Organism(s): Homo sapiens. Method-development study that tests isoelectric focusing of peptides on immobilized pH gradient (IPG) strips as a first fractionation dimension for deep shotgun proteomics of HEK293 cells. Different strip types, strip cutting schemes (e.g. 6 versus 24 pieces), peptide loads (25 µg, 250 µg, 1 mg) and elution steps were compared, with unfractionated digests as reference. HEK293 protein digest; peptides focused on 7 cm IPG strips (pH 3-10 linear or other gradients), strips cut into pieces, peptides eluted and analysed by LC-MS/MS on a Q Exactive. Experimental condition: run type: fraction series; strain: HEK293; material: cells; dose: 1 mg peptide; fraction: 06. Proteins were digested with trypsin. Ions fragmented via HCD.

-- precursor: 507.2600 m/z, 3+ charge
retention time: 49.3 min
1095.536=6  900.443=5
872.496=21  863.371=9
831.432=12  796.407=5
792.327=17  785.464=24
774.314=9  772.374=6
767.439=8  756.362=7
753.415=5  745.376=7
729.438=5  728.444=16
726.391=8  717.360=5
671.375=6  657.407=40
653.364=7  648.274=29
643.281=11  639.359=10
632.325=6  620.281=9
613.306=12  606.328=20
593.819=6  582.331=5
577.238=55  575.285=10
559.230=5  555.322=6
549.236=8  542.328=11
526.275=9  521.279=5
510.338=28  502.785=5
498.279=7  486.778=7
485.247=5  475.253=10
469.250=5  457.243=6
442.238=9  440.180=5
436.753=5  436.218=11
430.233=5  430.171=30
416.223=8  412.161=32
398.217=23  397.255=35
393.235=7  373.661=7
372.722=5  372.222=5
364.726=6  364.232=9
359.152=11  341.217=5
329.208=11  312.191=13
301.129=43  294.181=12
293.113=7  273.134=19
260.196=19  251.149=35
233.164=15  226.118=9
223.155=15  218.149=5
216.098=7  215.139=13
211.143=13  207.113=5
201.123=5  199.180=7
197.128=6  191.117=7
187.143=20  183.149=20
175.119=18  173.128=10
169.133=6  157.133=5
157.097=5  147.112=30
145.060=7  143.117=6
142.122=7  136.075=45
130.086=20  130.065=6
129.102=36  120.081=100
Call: HYQ(deam)FASGAFLHIK - 0.99
Modified residues: deamidation on Q3
Formula: C73H102N18O18
Mass error: -2.5 ppm
Matched intensity: 61%
Precursor neutral mass: 1518.758 Da
Assignments: 120.081 = imm(F); 129.102 = y1-H2O; 130.086 = y1-NH3; 136.075 = imm(Y); 145.060 = SG internal; 147.112 = y1; 216.098 = ASG internal; 223.155 = LH-CO internal; 251.149 = LH internal; 260.196 = y2; 273.134 = a2; 293.113 = YQ(deam) internal; 301.129 = b2; 329.208 = y5++; 359.152 = b6-H2O++; 364.232 = LHI internal; 364.726 = y6++; 393.235 = y7++; 397.255 = y3; 398.217 = FLH internal; 412.161 = b3-H2O; 430.171 = b3; 436.753 = y8++; 440.180 = YQ(deam)F internal; 510.338 = y4; 559.230 = b4-H2O; 577.238 = b4; 620.281 = a5; 648.274 = b5; 657.407 = y5; 728.444 = y6; 774.314 = b7-H2O; 785.464 = y7; 792.327 = b7; 863.371 = b8; 872.496 = y8